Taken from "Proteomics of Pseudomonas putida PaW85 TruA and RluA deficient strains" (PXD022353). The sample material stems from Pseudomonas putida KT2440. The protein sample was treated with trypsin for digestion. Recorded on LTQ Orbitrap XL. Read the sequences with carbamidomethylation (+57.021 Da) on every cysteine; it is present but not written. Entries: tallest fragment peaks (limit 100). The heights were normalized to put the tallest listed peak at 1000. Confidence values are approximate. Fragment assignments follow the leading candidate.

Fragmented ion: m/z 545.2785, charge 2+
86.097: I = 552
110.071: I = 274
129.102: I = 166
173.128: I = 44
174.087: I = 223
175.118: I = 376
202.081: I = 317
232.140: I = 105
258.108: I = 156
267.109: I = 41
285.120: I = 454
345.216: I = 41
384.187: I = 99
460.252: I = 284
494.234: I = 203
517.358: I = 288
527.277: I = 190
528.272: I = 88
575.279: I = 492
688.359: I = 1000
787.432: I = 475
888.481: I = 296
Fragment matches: 688.359 = y6, 86.097 = imm(L/I), 575.279 = y5, 787.432 = y7, 285.120 = b3-H2O, 175.118 = y1, 202.081 = b2, 888.481 = y8, 460.252 = y4, 174.087 = a2, 232.140 = y2, 384.187 = b4-H2O
Shortlist:
#1 NSTVIDVEGR, probability 99%
Modifications: none
Elemental formula: C44H76N14O18
Theoretical neutral mass: 1088.5462 Da
Error: -3.4 ppm
Cleavages seen: 7 of 9
Source protein: 5-aminovalerate aminotransferase DavT (davT, Q88RB9)
Residues: 33-42
Observed mass: 1088.542 Da